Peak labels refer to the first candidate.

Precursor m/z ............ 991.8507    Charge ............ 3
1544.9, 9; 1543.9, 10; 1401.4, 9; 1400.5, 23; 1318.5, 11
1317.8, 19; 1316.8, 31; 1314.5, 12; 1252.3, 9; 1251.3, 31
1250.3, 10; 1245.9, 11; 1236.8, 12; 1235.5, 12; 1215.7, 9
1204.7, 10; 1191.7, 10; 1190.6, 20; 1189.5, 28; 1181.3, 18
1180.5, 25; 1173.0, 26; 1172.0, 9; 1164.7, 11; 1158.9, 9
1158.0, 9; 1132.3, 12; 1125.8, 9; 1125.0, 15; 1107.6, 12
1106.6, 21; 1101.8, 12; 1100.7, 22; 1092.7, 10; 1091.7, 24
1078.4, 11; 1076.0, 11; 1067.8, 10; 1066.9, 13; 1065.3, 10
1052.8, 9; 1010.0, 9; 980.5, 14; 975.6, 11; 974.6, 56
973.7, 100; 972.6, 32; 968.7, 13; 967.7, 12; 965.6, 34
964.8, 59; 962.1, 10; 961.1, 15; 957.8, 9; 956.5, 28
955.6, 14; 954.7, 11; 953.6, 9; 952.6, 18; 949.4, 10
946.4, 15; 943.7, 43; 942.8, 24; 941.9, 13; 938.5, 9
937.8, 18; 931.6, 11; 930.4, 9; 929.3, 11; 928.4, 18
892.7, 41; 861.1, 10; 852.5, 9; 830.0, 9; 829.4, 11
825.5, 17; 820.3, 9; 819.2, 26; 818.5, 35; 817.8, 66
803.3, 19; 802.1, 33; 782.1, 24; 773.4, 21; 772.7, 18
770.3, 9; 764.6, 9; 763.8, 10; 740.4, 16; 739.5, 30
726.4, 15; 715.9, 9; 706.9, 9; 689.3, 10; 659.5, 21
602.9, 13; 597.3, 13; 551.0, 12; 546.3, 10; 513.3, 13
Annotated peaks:
y5: 597.3
y12(2+) or b12(2+): 715.9
y6: 726.4
y13(2+): 772.7
y7: 825.5
y14(2+) or b14(2+): 829.4
b16(2+): 937.8
y8: 972.6
b9: 1091.7
b9 iso1: 1092.7
y9: 1100.7
y9 iso1: 1101.8
b19(2+): 1125.0
b20(2+): 1189.5
b10: 1204.7
y10: 1215.7
y21(2+): 1235.5
b21(2+): 1245.9
b22(2+): 1314.5
y11: 1316.8
b24(2+): 1400.5
y13: 1543.9
Hits:
#1 HPNRPTC[+57.0215]LDIILNITDKFVELHGDR (secure, 99%)
Mods: carbamidomethylation on C7 | Formula: C130H209N39O39S | Monoisotopic mass: 2972.5291 Da | Share of listed intensity explained: 20% | Organism: Chlamydomonas reinhardtii | Stretches of unproven order: H1-R4, P5-D9, N13-I14, G23-D24

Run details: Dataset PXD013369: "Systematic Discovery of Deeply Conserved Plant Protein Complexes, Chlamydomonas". This one is from Chlamydomonas reinhardtii. Experimental condition: run type: fraction series; strain: UTEX 2337 (cell wall-less); material: whole cells; extract: nuclear extract (CelLytic PN kit); method: size exclusion fractionation (BioSep-SEC-s4000), Orbitrap Fusion; fraction: 27. Proteolytic enzyme: trypsin. Fragment tolerance: 0.5 m/z.